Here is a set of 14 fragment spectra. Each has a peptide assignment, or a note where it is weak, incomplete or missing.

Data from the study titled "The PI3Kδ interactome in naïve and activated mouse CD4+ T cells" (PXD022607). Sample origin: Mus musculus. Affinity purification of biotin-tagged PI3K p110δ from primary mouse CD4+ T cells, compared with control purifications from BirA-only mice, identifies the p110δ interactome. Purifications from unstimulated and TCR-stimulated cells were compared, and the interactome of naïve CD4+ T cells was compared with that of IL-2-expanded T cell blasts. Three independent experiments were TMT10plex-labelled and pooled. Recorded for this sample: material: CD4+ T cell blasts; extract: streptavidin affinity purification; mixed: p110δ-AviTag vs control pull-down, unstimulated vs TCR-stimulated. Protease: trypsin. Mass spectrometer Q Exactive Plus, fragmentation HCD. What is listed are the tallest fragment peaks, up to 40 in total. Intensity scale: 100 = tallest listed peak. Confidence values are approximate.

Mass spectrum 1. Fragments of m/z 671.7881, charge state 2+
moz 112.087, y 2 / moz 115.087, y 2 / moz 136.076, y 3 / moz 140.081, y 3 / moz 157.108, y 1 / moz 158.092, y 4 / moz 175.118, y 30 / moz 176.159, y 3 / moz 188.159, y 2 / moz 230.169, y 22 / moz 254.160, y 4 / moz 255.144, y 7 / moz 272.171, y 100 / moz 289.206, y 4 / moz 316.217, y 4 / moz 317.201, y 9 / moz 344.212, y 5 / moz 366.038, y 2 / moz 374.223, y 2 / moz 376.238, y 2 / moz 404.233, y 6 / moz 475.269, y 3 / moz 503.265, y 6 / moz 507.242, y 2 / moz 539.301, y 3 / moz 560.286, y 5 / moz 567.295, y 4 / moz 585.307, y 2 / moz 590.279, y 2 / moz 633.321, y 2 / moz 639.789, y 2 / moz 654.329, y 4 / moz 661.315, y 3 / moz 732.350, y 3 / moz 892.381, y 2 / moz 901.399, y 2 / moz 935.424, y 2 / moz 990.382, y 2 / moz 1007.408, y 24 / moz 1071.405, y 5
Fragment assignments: 175.118 -> y(1) +R | 272.171 -> y(2) +P | 344.212 -> b(1) +(+229.16)-N | 507.242 -> b(2) +M(+31.99) | 1071.405 -> b(7) | 157.108 -> y(1)-H2O | 158.092 -> y(1)-NH3 | 254.160 -> y(2)-H2O | 255.144 -> y(2)-NH3 | 590.279 -> b(3)-CH4SO | 661.315 -> b(4)-CH4SO | 732.350 -> b(5)-CH4SO | 892.381 -> b(6)-CH4SO | 1007.408 -> b(7)-CH4SO | 316.217 -> a(1) | 639.789 -> p-CH4SO++ | 112.087 -> Imm-R-NH3 | 230.169 -> tag ion
Peptide: (+229.16)-NM(+31.99)M(+15.99)AAC(+57.02)DPR
Assignment confidence: 0.90

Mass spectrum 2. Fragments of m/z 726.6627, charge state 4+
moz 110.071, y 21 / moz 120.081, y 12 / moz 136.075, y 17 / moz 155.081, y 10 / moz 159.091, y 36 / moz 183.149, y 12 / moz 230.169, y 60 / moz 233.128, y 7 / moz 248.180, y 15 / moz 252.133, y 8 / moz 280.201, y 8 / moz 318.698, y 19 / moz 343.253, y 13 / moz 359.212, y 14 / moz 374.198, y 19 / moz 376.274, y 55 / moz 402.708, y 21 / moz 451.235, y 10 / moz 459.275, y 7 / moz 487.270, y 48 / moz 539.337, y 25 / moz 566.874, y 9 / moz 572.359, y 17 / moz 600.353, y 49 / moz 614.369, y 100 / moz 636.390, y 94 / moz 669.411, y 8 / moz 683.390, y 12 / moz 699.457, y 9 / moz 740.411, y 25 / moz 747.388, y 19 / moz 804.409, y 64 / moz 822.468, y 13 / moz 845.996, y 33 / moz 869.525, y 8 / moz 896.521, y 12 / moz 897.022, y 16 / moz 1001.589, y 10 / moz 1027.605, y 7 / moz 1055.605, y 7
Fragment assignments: 376.274 -> y(1) +K(+229.16) | 539.337 -> y(2) +Y | 636.390 -> y(3) +P | 318.698 -> y(3)++ | 822.468 -> y(4) +W | 845.996 -> y(10)++ | 896.521 -> y(11)++ +T | 1001.589 -> y(13)++ +PI | 359.212 -> b(1) +(+229.16)-E | 487.270 -> b(2) +Q | 600.353 -> b(3) +I | 747.388 -> b(4) +M(+15.99) | 804.409 -> b(5) +G | 683.390 -> b(4)-CH4SO | 740.411 -> b(5)-CH4SO | 459.275 -> a(2) | 572.359 -> a(3) | 155.081 -> internal GP | 252.133 -> internal GPP | 669.411 -> internal PVK(+229.16)D | 869.525 -> internal PVK(+229.16)DSL | 136.075 -> Imm-Y | 159.091 -> Imm-W | 230.169 -> tag ion | 897.022 -> y(11)++ M+1
Peptide: (+229.16)-EQIM(+15.99)GPPITPVK(+229.16)DSLWPYK(+229.16) as its M+1 isotope
Assignment confidence: 0.99

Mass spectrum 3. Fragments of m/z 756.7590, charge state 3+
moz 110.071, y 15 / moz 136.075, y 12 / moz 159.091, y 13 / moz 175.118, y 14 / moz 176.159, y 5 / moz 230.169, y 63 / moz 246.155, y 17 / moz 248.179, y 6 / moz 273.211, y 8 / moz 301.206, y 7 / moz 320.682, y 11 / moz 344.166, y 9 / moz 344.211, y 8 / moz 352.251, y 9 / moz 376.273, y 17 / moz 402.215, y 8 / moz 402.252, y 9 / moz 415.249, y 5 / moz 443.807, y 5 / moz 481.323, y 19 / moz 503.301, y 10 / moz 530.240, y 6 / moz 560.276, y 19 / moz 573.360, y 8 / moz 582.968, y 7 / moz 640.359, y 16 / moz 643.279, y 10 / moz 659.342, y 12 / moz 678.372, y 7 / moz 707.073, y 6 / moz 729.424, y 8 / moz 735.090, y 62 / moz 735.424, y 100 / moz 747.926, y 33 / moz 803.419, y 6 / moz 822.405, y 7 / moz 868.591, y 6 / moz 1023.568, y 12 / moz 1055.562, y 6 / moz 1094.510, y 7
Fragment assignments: 376.273 -> y(1) +K(+229.16) | 481.323 -> y(4)++ +EVK(+229.16) | 301.206 -> b(1) +(+229.16)-A | 402.252 -> b(2) +T | 503.301 -> b(3) +T | 640.359 -> b(4) +H | 320.682 -> b(4)++ | 803.419 -> b(5) +Y | 402.215 -> b(5)++ | 273.211 -> a(1) | 735.090 -> p-CH4SO+++ | 110.071 -> Imm-H | 136.075 -> Imm-Y | 230.169 -> tag ion | 735.424 -> p-CH4SO+++ M+1
Peptide: (+229.16)-ATTHYLQM(+15.99)DEVK(+229.16)K(+229.16) as its M+1 isotope
Assignment confidence: 0.99

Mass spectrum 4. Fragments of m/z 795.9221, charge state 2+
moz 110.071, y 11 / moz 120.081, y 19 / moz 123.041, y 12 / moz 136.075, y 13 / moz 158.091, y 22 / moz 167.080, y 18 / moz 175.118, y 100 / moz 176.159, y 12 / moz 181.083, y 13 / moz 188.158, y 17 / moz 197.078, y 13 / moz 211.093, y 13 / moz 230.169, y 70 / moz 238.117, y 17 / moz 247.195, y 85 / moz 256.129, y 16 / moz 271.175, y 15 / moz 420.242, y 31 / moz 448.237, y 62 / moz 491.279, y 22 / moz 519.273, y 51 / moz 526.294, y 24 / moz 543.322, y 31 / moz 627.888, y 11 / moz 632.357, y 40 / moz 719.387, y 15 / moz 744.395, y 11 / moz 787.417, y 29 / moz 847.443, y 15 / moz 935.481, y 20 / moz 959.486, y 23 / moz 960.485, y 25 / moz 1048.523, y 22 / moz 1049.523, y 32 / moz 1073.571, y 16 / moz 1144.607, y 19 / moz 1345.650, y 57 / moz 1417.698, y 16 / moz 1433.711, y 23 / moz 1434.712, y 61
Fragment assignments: 175.118 -> y(1) +R | 543.322 -> y(5) | 744.395 -> y(7) +SN | 959.486 -> y(9) +SQ | 448.237 -> b(1) +(+229.16)-W(+31.99) | 519.273 -> b(2) +A | 632.357 -> b(3) +L | 719.387 -> b(4) +S | 847.443 -> b(5) +Q | 1048.523 -> b(7) +SN | 158.091 -> y(1)-NH3 | 271.175 -> y(2)-NH3 | 526.294 -> y(5)-NH3 | 420.242 -> a(1) | 491.279 -> a(2) | 238.117 -> internal PSA-H2O | 256.129 -> internal PSA | 230.169 -> tag ion | 960.485 -> y(9) M+1
Peptide: (+229.16)-W(+31.99)ALSQSNPSALR
Assignment confidence: 0.90

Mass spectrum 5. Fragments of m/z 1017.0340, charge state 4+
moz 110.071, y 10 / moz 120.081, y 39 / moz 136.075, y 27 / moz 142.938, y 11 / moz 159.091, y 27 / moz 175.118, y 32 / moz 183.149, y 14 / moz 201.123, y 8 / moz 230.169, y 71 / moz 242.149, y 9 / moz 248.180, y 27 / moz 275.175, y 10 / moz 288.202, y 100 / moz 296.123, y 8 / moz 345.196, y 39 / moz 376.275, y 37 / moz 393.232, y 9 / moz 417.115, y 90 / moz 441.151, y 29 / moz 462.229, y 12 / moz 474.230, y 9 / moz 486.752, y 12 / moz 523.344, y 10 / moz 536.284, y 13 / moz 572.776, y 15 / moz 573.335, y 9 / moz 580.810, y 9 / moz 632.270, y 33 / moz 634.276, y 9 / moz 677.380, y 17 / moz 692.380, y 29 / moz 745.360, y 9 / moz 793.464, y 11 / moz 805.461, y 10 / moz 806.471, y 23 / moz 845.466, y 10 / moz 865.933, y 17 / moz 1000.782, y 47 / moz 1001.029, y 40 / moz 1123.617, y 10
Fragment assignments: 175.118 -> y(1) +R | 288.202 -> y(2) +L | 573.335 -> y(5) +GLD | 793.464 -> y(11)++ | 345.196 -> b(1) +(+229.16)-N(+0.98) | 632.270 -> b(4) +GDD | 745.360 -> b(5) +L | 572.776 -> b(8)++ +RQD | 865.933 -> b(13)++ | 159.091 -> Imm-W | 230.169 -> tag ion
Peptide: (+229.16)-N(+0.98)GDDLRQDMLTLQM(+15.99)IQLMDVLWK(+229.16)QEGLDLR as its M+2 isotope
Assignment confidence: 0.70

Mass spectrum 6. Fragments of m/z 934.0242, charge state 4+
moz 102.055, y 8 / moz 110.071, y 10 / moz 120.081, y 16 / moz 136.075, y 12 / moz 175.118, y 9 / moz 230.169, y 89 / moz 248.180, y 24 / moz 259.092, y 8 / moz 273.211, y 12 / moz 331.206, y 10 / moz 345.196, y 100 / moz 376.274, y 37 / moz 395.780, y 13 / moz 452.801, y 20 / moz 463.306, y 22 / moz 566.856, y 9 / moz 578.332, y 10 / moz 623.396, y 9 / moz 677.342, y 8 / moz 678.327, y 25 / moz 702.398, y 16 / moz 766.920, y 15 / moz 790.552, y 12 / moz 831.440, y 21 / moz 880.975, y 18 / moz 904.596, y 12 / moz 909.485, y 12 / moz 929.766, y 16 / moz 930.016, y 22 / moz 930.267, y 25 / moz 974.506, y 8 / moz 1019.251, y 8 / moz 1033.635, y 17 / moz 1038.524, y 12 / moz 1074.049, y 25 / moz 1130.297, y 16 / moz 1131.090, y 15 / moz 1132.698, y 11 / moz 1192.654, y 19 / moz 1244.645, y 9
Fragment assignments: 376.274 -> y(1) +K(+229.16) | 790.552 -> y(3) +GK(+229.16) | 395.780 -> y(3)++ | 904.596 -> y(4) +N | 452.801 -> y(4)++ | 1033.635 -> y(5) +E | 1132.698 -> y(6) +V | 566.856 -> y(6)++ | 623.396 -> y(7)++ +L | 1019.251 -> y(22)+++ | 1130.297 -> y(25)+++ +GFE | 345.196 -> b(1) +(+229.16)-N(+0.98) | 678.327 -> b(4) +GFE | 702.398 -> b(9)++ | 766.920 -> b(10)++ +E | 831.440 -> b(11)++ +E | 880.975 -> b(12)++ +V | 909.485 -> b(13)++ +G | 1038.524 -> b(15)++ +EE | 1074.049 -> b(16)++ +A | 1244.645 -> b(19)++ +IVE | 929.766 -> p-NH3++++ | 259.092 -> internal EE | 102.055 -> Imm-E | 120.081 -> Imm-F | 230.169 -> tag ion | 930.016 -> p-NH3++++ M+1 | 930.267 -> p-NH3++++ M+2
Peptide: (+229.16)-N(+0.98)GFEPASLK(+229.16)EEVGEEAIVELVENGK(+229.16)K(+229.16)
Assignment confidence: 0.99

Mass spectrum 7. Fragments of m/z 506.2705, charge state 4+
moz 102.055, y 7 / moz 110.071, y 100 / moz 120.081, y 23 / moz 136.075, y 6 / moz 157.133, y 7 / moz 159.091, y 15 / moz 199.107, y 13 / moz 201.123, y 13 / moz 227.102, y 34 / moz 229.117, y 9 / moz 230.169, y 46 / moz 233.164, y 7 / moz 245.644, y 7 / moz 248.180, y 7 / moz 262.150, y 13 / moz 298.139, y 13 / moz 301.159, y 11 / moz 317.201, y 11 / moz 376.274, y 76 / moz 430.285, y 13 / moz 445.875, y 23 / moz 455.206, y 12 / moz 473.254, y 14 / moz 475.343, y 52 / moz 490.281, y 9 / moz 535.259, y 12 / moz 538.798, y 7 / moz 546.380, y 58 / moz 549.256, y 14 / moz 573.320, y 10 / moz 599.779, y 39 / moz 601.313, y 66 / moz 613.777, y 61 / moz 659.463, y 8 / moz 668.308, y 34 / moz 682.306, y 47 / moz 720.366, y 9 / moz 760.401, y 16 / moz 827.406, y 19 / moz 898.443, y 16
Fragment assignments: 376.274 -> y(1) +K(+229.16) | 475.343 -> y(2) +V | 546.380 -> y(3) +A | 659.463 -> y(4) +L | 538.798 -> y(7)++ +E(+21.98)EH | 317.201 -> b(1) +(+229.16)-S | 430.285 -> b(2) +L | 760.401 -> b(5) +TND | 682.306 -> b(9)++ | 102.055 -> Imm-E | 110.071 -> Imm-H | 159.091 -> Imm-W | 230.169 -> tag ion
Peptide: (+229.16)-SLTNDWEEHLAVK(+229.16) plus a sodium ion in place of a proton (+21.982 Da), site not determined
Assignment confidence: 0.90

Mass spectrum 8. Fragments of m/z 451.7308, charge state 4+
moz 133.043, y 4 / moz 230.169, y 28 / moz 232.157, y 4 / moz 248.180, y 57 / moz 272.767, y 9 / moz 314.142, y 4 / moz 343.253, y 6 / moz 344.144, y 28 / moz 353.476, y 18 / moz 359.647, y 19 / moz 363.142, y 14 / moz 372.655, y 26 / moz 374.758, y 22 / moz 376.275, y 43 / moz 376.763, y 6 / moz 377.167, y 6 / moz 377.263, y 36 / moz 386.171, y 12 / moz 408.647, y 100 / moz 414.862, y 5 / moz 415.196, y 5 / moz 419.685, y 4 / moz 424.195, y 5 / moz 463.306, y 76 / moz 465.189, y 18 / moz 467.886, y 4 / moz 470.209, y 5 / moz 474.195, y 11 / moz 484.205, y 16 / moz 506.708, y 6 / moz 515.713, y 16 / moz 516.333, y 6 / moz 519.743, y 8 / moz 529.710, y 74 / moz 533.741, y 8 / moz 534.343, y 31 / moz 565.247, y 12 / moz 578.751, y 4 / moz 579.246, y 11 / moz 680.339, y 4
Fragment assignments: 376.275 -> y(1) +K(+229.16) | 463.306 -> y(2) +S | 232.157 -> y(2)++ | 534.343 -> y(3) +A | 343.253 -> b(1) +(+229.16)-I | 516.333 -> y(3)-H2O | 133.043 -> Imm-C(cam) | 230.169 -> tag ion
Peptide: (+229.16)-IC(+57.02)C(+57.02)DLEVLASK(+229.16) plus a calcium ion in place of two protons (+37.947 Da), site not determined
Assignment confidence: 0.40

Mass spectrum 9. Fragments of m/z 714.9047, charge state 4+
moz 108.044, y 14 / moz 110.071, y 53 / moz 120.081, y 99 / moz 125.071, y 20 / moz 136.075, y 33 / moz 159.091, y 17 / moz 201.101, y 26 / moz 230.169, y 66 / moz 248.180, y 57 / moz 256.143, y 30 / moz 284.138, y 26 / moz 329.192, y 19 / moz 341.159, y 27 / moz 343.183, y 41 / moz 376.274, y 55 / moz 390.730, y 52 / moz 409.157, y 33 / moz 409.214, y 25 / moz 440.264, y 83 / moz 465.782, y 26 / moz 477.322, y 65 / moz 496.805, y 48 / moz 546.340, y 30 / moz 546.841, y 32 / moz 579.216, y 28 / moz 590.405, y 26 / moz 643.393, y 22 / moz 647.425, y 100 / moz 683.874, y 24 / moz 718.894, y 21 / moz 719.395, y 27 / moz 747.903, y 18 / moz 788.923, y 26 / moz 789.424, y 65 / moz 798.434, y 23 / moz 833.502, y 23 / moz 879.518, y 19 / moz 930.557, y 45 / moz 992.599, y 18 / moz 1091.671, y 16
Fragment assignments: 376.274 -> y(1) +K(+229.16) | 477.322 -> y(2) +T | 590.405 -> y(3) +L | 647.425 -> y(4) +G | 833.502 -> y(5) +W | 930.557 -> y(6) +P | 465.782 -> y(6)++ | 643.393 -> b(4) | 390.730 -> b(5)++ +H | 879.518 -> b(6) +V | 440.264 -> b(6)++ | 992.599 -> b(7) +L | 496.805 -> b(7)++ | 1091.671 -> b(8) +V | 546.340 -> b(8)++ | 718.894 -> b(11)++ +C(+57.02)NA | 788.923 -> b(13)-H2O++ | 256.143 -> internal PW-CO | 284.138 -> internal PW | 341.159 -> internal PWG | 110.071 -> Imm-H | 120.081 -> Imm-F | 159.091 -> Imm-W | 230.169 -> tag ion | 546.841 -> b(8)++ M+1 | 719.395 -> b(11)++ M+1 | 789.424 -> b(13)-H2O++ M+1
Peptide: (+229.16)-NVSLHVLVC(+57.02)NAGTFALPWGLTK(+229.16) as its M+1 isotope
Assignment confidence: 0.85
Other contenders: (+229.16)-NVSLHVLVC(+57.02)N(+0.98)AGTFALPWGLTK(+229.16) (confidence 0.10)
Either deamidation, or the instrument picked a heavier isotope.

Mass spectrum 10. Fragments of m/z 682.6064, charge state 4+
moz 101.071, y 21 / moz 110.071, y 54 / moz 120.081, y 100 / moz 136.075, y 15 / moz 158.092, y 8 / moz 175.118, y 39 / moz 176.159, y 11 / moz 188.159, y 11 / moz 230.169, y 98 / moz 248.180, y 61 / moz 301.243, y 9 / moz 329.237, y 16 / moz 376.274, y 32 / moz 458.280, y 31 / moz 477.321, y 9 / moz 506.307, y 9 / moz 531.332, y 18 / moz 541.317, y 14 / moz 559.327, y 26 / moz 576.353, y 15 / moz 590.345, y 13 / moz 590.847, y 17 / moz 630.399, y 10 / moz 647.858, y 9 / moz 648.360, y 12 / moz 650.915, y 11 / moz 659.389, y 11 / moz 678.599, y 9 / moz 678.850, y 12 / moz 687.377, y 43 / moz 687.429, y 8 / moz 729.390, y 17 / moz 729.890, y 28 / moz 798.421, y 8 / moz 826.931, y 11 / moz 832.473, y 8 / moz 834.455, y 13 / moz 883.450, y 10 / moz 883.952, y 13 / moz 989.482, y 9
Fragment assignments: 175.118 -> y(1) +R | 506.307 -> y(4) +FAL | 647.858 -> y(8)++ | 729.390 -> y(9)++ +Y | 883.450 -> y(12)++ +NGH | 329.237 -> b(1) +(+229.16)-V | 458.280 -> b(2) +E | 559.327 -> b(3) +T | 834.455 -> b(5) +QF | 158.092 -> y(1)-NH3 | 541.317 -> b(3)-H2O | 301.243 -> a(1) | 531.332 -> a(3) | 101.071 -> Imm-Q | 110.071 -> Imm-H | 120.081 -> Imm-F | 136.075 -> Imm-Y | 230.169 -> tag ion | 648.360 -> y(8)++ M+1 | 729.890 -> y(9)++ M+1 | 883.952 -> y(12)++ M+1
Peptide: (+229.16)-VETQFQNGHYD(+57.02)K(+229.16)C(+57.02)VFALR
Assignment confidence: 0.40

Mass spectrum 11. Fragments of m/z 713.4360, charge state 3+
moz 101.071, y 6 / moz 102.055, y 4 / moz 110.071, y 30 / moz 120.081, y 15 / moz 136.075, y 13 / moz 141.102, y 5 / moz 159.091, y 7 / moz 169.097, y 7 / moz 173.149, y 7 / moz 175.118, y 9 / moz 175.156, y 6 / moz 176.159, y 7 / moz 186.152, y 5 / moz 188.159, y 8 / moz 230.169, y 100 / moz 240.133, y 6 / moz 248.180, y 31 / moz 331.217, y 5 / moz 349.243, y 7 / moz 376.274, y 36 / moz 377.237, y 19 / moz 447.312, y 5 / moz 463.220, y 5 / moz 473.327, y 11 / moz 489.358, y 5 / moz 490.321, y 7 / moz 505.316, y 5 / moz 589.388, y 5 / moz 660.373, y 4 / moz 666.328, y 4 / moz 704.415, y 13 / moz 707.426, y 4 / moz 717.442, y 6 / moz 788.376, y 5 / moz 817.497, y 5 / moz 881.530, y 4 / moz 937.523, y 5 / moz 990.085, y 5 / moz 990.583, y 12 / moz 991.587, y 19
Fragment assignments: 376.274 -> y(1) +K(+229.16) | 505.316 -> y(2) +E | 377.237 -> b(1) +(+229.16)-F | 490.321 -> b(2) +I | 589.388 -> b(3) +V | 704.415 -> b(4) +D | 817.497 -> b(5) +L | 349.243 -> a(1) | 101.071 -> Imm-Q | 102.055 -> Imm-E | 120.081 -> Imm-F | 230.169 -> tag ion
Peptide: (+229.16)-FIVDLTVQEK(+229.16)EK(+229.16) as its M+2 isotope
Assignment confidence: 0.98

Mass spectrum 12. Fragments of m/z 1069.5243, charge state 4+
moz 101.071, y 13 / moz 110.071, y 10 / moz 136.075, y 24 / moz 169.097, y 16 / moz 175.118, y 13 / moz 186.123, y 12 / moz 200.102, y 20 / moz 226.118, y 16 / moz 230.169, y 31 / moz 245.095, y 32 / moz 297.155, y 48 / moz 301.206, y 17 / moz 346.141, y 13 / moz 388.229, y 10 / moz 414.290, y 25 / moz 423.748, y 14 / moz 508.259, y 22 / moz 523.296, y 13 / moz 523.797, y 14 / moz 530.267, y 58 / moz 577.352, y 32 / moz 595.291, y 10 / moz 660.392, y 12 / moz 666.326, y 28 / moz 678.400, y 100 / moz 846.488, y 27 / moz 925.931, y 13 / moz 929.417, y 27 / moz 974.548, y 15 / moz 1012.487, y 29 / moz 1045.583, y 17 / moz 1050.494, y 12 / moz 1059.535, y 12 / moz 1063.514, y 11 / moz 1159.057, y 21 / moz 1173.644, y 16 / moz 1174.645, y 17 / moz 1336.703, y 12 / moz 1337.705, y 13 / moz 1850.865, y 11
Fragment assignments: 175.118 -> y(1) +R | 530.267 -> y(5) | 929.417 -> y(8) +HFD | 301.206 -> b(1) +(+229.16)-A | 414.290 -> b(2) +I | 577.352 -> b(3) +Y | 678.400 -> b(4) +T | 846.488 -> b(6) +PA | 974.548 -> b(7) +Q | 1045.583 -> b(8) +A | 1173.644 -> b(9) +Q | 1336.703 -> b(10) +Y | 660.392 -> b(4)-H2O | 169.097 -> internal PA | 200.102 -> internal AQ | 226.118 -> internal PQ | 245.095 -> internal PM(+15.99) | 297.155 -> internal PAQ | 346.141 -> internal PM(+15.99)T | 101.071 -> Imm-Q | 110.071 -> Imm-H | 136.075 -> Imm-Y | 230.169 -> tag ion | 1174.645 -> b(9) M+1 | 1337.705 -> b(10) M+1
Peptide: (+229.16)-AIYTPAQAQYPM(+15.99)TGFAPQAGLPSHSVQVADHFDGNSPR as its M+3 isotope
Assignment confidence: 0.60
Other contenders: (+229.16)-AIYTPAQAQYPM(+15.99)TGFAPQAGLPSHSVQ(+0.98)VADHFDGNSPR as its M+2 isotope (confidence 0.15)
Either deamidation, or the instrument picked a heavier isotope.

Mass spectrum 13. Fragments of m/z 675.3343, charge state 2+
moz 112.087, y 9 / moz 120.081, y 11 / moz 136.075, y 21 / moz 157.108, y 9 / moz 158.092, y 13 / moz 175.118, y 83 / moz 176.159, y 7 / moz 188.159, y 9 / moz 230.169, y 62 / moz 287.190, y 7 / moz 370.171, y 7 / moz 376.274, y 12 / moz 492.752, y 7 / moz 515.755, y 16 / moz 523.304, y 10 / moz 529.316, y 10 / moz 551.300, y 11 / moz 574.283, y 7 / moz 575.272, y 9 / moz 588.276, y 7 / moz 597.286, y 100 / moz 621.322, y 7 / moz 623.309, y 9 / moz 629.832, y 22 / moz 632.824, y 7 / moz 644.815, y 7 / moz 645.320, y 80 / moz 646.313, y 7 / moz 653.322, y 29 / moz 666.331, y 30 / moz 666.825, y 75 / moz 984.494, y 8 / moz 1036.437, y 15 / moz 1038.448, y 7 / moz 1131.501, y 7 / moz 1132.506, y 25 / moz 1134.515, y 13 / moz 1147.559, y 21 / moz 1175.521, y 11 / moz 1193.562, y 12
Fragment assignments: 175.118 -> y(1) +R | 287.190 -> b(1) +(+229.16)-G | 551.300 -> b(3) +LE(+21.98) | 157.108 -> y(1)-H2O | 158.092 -> y(1)-NH3 | 523.304 -> a(3) | 666.331 -> p-H2O++ | 666.825 -> p-NH3++ | 112.087 -> Imm-R-NH3 | 136.075 -> Imm-Y | 230.169 -> tag ion
Peptide: (+229.16)-GLEC(+57.02)STLYR + a sodium ion in place of a proton (+21.982 Da) (site open)
Assignment confidence: 0.30

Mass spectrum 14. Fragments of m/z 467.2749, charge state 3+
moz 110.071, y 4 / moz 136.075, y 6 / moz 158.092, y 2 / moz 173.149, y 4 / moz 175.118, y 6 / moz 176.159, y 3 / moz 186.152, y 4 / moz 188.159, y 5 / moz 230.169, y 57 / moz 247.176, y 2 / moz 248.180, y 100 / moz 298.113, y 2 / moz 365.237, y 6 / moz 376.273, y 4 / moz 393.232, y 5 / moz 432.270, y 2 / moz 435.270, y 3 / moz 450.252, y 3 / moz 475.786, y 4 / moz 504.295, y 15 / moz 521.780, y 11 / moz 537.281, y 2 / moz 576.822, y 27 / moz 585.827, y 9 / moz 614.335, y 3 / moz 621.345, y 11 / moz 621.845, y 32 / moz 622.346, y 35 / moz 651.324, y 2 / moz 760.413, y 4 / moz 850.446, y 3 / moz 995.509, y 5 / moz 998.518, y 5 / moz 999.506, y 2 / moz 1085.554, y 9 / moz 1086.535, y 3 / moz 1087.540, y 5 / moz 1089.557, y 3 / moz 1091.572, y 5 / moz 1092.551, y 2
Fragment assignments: 376.273 -> y(1) +K(+229.16) | 432.270 -> y(4)++ +RLW(+31.99) | 475.786 -> y(5)++ +S | 504.295 -> y(6)++ +G | 393.232 -> b(1) +(+229.16)-Y | 450.252 -> b(2) +G | 537.281 -> b(3) +S | 365.237 -> a(1) | 136.075 -> Imm-Y | 230.169 -> tag ion
Peptide: (+229.16)-YGSRLW(+31.99)K(+229.16)
Assignment confidence: 0.40